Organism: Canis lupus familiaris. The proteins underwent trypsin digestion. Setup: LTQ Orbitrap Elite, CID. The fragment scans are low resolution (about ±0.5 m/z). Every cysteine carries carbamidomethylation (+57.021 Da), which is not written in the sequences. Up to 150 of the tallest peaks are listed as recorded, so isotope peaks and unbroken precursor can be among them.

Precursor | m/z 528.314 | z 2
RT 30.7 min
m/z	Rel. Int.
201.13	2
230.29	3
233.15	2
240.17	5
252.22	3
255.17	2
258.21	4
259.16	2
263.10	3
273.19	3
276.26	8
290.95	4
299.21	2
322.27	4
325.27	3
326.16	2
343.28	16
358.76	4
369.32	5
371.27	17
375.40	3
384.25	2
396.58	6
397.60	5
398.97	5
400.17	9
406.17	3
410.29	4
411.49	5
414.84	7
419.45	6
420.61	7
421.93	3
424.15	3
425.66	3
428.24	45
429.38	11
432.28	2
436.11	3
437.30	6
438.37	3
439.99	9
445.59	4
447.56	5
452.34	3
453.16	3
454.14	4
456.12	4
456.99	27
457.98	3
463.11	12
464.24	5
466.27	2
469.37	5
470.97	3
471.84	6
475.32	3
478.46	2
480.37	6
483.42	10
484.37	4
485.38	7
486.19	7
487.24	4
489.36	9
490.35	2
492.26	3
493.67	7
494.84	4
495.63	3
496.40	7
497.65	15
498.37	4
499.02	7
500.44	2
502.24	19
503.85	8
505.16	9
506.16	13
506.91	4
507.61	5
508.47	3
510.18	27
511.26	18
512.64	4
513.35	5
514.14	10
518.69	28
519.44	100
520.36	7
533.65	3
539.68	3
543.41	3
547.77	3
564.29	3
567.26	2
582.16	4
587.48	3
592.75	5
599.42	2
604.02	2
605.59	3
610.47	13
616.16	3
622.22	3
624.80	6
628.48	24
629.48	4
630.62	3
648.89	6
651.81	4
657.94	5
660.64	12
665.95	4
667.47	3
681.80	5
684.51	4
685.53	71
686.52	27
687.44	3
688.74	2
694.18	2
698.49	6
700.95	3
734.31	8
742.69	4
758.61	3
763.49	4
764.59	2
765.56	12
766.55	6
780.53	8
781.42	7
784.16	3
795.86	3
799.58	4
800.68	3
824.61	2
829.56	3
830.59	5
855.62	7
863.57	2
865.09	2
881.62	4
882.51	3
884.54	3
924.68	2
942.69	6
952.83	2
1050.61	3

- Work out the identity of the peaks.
  b3-H2O+ 240.17
b3+ 258.21
a4+ or y7++ 343.28
b4+ 371.27
y4+ or b5+ 428.24
precursor-H2O++ 519.44
b7-H2O+ or y6-H2O+ 610.47
y6+ or b7+ 628.48
y7+ 685.53
y7+ iso1 686.52
y8-H2O+ 780.53
b9+ 824.61
b10-H2O+ 863.57
b10+ 881.62
b10+ iso1 882.51

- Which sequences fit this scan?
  {"IGSIGTVPVGR": "very strong, 98%"}

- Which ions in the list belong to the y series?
  y7.

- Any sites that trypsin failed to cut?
  Missed sites: 0.